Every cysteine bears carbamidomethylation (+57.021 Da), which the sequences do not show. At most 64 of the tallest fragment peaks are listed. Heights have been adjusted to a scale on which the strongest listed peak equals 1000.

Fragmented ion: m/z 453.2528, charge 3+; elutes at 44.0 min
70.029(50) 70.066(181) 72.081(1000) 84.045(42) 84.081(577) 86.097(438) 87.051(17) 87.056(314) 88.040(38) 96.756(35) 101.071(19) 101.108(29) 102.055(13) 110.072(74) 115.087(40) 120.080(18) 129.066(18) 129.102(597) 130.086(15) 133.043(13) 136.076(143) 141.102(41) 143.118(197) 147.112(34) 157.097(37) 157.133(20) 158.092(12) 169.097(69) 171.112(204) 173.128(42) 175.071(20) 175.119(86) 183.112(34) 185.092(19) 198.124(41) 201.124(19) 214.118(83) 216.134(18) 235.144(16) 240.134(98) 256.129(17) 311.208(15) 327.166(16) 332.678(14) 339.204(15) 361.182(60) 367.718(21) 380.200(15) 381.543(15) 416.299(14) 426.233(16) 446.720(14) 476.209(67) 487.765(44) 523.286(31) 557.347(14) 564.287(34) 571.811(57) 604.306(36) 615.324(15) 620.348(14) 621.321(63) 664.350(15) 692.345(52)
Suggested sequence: KSPAAVSIKDGER
Certainty: confident
Theoretical neutral mass: 1356.7361 Da | Share of listed intensity explained: 55% | Cleavages seen: 8 of 12 | From protein: Hypoxia up-regulated protein 1 (TRIADDRAFT_33578, B3SCT3) | Residues: 35-47
What each peak is:
70.029(50)(?) 70.066(181)(P immonium) 72.081(1000)(V immonium) 84.045(42)(E-H2O immonium) 84.081(577)(K-NH3 immonium) 86.097(438)(L/I immonium) 87.051(17)(?) 87.056(314)(?) 88.040(38)(D immonium) 96.756(35)(?) 101.071(19)(?) 101.108(29)(a1) 102.055(13)(E immonium) 110.072(74)(?) 115.087(40)(?) 120.080(18)(?) 129.066(18)(?) 129.102(597)(?) 130.086(15)(?) 133.043(13)(?) 136.076(143)(?) 141.102(41)(?) 143.118(197)(?) 147.112(34)(?) 157.097(37)(b3++) 157.133(20)(?) 158.092(12)(y1-NH3) 169.097(69)(?) 171.112(204)(?) 173.128(42)(?) 175.071(20)(?) 175.119(86)(y1) 183.112(34)(?) 185.092(19)(?) 198.124(41)(b2-H2O) 201.124(19)(?) 214.118(83)(?) 216.134(18)(b2) 235.144(16)(?) 240.134(98)(int(PAA)) 256.129(17)(int(SPA)) 311.208(15)(?) 327.166(16)(int(SPAA)) 332.678(14)(?) 339.204(15)(int(PAAV)) 361.182(60)(y3) 367.718(21)(?) 380.200(15)(?) 381.543(15)(y11+++) 416.299(14)(?) 426.233(16)(int(PAAVS)) 446.720(14)(?) 476.209(67)(y4) 487.765(44)(y9++) 523.286(31)(y10++) 557.347(14)(?) 564.287(34)(?) 571.811(57)(y11++) 604.306(36)(y5) 615.324(15)(y12++) 620.348(14)(?) 621.321(63)(?) 664.350(15)(?) 692.345(52)(?)

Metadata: The sample was prepared from Trichoplax sp. H2. Conditions of this sample: material: whole animals. Protease: trypsin. The measurements used Q Exactive as the mass spectrometer and HCD for fragmentation.